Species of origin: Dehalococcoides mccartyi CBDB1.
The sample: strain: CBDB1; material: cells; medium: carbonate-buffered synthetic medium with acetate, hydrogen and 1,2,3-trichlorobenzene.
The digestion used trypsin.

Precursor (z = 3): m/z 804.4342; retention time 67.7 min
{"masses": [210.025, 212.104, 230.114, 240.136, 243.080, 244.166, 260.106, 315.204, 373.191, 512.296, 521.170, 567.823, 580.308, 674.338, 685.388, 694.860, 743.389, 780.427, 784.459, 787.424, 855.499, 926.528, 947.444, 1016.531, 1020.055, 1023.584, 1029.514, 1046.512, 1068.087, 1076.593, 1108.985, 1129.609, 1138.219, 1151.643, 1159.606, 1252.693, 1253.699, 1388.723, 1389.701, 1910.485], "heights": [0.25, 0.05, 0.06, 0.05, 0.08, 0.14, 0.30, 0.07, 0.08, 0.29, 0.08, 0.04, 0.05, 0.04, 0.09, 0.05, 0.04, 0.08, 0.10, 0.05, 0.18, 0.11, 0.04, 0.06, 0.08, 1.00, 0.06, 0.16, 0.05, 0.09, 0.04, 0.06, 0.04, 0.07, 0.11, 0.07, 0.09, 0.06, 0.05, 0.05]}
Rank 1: MQLTEDKTVITQPAAVEQIAPK
Est. probability: 99%
Other possibilities: none in contention
Modified residues: none
Monoisotopic mass: 2410.2778 Da
Bonds covered: 13 of 21
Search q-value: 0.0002
Protein match: Zinc-ribbon domain-containing protein (cbdbA914, A0A916KMH0)
Residues: 28-49
What each peak is:
y2: 244.166
y3: 315.204
y6: 685.388
y7: 784.459
y8: 855.499
y9: 926.528
y10: 1023.584
y10 2+: 512.296
y11: 1151.643
y12: 1252.693
y19 2+: 1020.055
y20 2+: 1076.593
b2: 260.106
b3: 373.191
b8: 947.444
b9: 1046.512
b10: 1159.606
b10 2+: 580.308
b12: 1388.723
b12 2+: 694.860
b13 2+: 743.389
y20-NH3 2+: 1068.087
b2-NH3: 243.080
internal TQ-H2O: 212.104
internal TQ: 230.114
internal PAA: 240.136
y12 isotope: 1253.699